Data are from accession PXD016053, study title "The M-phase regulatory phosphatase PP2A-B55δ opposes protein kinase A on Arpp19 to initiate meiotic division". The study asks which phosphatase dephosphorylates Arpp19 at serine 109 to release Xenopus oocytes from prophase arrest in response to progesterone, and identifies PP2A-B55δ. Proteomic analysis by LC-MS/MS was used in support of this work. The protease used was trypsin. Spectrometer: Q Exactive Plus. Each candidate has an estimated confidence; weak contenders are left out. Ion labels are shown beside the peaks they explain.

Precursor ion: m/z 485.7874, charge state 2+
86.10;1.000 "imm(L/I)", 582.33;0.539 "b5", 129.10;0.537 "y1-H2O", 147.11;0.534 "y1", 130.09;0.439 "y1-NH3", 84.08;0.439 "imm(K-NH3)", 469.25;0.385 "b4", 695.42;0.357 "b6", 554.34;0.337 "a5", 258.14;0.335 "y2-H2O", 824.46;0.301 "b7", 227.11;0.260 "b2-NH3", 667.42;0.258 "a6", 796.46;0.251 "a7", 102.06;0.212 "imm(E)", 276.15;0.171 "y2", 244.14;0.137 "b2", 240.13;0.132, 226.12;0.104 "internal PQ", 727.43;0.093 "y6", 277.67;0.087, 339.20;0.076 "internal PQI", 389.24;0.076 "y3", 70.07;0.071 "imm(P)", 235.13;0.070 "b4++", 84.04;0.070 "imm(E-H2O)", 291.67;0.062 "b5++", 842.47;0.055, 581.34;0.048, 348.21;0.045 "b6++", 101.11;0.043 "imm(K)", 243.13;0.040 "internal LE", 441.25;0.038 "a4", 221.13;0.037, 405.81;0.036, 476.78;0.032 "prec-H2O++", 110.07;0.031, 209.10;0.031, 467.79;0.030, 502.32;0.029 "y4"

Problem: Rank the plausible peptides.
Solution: {"SRPQILEK": 0.98}

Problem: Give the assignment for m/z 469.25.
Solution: Peak m/z 469.25 -> b4: the first 4 residues (SRPQ), charge 1+.

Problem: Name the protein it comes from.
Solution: Glutathione synthetase (gss, P35668), residues 312 to 319 (not unique: other genes encoding it, 1).

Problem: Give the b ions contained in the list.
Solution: b2, b4, b5, b6 and b7.